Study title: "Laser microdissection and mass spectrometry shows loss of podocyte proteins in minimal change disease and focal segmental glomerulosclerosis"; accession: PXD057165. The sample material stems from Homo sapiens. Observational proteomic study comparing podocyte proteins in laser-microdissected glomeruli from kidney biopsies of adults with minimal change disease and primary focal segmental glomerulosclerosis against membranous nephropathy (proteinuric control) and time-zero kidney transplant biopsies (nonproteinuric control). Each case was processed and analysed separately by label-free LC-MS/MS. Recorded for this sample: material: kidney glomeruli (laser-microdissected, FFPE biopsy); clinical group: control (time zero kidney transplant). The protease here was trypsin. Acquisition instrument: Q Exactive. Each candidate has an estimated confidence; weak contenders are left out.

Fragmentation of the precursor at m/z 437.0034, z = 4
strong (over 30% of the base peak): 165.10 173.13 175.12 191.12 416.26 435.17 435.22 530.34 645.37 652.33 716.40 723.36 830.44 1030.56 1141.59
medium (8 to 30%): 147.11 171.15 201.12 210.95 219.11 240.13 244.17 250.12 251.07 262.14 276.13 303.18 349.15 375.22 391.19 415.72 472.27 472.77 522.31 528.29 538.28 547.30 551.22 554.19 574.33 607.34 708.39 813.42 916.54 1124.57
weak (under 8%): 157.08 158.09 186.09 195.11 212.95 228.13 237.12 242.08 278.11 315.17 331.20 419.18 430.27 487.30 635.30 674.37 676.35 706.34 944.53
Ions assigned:
158.09: y1-17
175.12: y1
430.27: y4
472.77: b9^2
487.30: y5
522.31: b10^2
574.33: y6
916.54: a9
944.53: b9
First choice: VGGH[Carbamidomethyl]LRPGIVQSGGVVR (confidence 0.20) / [Carbamidomethyl]-VGGHLRPGIVQSGGVVR (confidence 0.15) / anything else (confidence 0.65)
Precursor neutral mass: 1743.984 Da